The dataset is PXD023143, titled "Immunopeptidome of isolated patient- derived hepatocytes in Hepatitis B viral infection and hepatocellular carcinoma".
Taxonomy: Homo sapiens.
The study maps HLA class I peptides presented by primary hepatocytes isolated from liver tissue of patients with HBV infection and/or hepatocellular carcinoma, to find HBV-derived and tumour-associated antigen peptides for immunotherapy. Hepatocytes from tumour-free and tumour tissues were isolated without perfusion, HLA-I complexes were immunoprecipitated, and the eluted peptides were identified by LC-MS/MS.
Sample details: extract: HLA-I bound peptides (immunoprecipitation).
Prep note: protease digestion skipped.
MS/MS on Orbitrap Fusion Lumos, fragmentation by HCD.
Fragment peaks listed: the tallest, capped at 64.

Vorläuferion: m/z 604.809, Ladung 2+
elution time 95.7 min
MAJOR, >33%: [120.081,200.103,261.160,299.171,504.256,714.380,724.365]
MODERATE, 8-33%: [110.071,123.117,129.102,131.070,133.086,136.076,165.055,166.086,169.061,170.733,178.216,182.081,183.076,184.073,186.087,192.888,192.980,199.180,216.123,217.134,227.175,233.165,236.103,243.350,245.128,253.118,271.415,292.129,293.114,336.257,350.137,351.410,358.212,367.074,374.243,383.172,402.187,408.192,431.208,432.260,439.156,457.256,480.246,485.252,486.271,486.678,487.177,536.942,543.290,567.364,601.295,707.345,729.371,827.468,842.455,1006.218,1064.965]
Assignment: AQVWPFLGQY
Reliability: very strong
Modified residues: none; Calculated mass: 1207.6026 Da; Explained intensity: 43%; Species: Homo sapiens; Neutral mass: 1207.603 Da; Residues the ladder does not order: A1-Q2, P5-F6, G8-Q9
Identified fragments: b2+ at 200.103 | b3+ at 299.171 | F immonium at 120.081 | y6+ at 724.365 | y1+ at 182.081 | b6+ at 729.371 | b4+ at 485.252 | y2-NH3+ at 293.114 | Y immonium at 136.076 | y3-NH3+ at 350.137 | int PFLGQ at 543.290 | b2-NH3+ at 183.076 | int PFL at 358.212 | y2-H2O+ at 292.129 | y4+ at 480.246 | a4+ at 457.256 | int WPF at 431.208 | b7+ at 842.455 | y6-NH3+ at 707.345